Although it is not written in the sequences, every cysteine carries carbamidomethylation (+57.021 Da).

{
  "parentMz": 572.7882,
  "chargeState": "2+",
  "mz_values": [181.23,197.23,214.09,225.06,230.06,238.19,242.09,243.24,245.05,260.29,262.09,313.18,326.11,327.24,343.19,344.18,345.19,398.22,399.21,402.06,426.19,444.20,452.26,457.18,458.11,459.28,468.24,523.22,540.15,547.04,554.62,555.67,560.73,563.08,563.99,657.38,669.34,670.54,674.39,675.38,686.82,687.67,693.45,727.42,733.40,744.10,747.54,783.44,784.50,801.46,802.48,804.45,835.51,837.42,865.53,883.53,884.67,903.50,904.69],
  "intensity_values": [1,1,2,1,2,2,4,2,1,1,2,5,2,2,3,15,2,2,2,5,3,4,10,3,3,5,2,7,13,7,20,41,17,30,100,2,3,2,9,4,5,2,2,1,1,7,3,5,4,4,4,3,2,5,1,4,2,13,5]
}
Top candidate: QITQNTDYR(+6) [99%]
Modifications: a heavy SILAC label on R9 | Chemical formula: C41[13C]6H75N15O18 | Calculated mass: 1143.5616 Da | Error: +0.2 ppm | Share of listed intensity explained: 45% | Bonds covered: 6 of 8 | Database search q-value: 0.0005 | From protein: Golgi apparatus protein 1 (GLG1, Q92896) | Protein positions: 925-933 | Species: Homo sapiens | Observed mass: 1143.562 Da | Residues the ladder does not order: Q1-I2, N5-T6
Peak identities:
- y1, 181.23
- y2, 344.18
- y3, 459.28
- y5, 674.39
- y6, 802.48
- y7, 903.50
- y7^2, 452.26
- b2, 242.09
- b3, 343.19
- b7, 801.46
- y2-NH3, 327.24
- b6-NH3, 669.34
- b7-H2O, 783.44
- p-H2O^2, 563.99
- y5 13C, 675.38
- y7 13C, 904.69

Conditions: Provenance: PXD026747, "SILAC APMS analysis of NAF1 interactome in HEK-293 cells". Origin (species): Homo sapiens. Affinity purification of GFP-tagged H/ACA RNP proteins (NAF1, NHP2, GAR1) from inducible HEK293 cells with SILAC labelling against control cells without the tagged protein. The aim is to map the interactome and the assembly intermediates of box H/ACA RNPs. Conditions of this sample: strain: Flp-In T-REx 293; material: cells; time: 3 h induction. Cleavage enzyme: trypsin. The instrument was LTQ Orbitrap Elite. Fragments were measured at unit resolution, so match them within 0.5 m/z.